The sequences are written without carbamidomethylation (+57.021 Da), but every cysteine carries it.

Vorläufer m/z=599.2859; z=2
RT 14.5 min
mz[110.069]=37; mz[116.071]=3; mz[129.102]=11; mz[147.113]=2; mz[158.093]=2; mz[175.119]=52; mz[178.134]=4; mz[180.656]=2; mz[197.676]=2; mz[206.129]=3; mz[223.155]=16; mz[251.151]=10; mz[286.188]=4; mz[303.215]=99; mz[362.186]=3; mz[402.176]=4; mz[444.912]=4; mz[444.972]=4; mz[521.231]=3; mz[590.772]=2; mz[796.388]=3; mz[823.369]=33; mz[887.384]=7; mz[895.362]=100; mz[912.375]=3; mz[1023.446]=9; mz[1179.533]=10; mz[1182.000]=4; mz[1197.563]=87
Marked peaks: 158.093 -> y1-NH3 | 175.119 -> y1 | 223.155 -> a2 | 251.151 -> b2 | 286.188 -> y2-NH3 | 303.215 -> y2 | 402.176 -> b3 | 590.772 -> precursor-NH3²⁺ | 796.388 -> y6 | 895.362 -> b7 | 1023.446 -> b8 | 1197.563 -> precursor
Assignment: HLEYQSDKR with a sodium ion in place of a proton (+21.982 Da); the site is not settled
Assignment confidence: 0.90
Precursor neutral mass: 1196.557 Da

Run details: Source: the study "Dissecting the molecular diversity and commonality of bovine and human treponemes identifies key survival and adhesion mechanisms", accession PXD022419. Recorded for this sample: material: cell pellet. The enzyme used for digestion was trypsin. Source instrument: Q Exactive.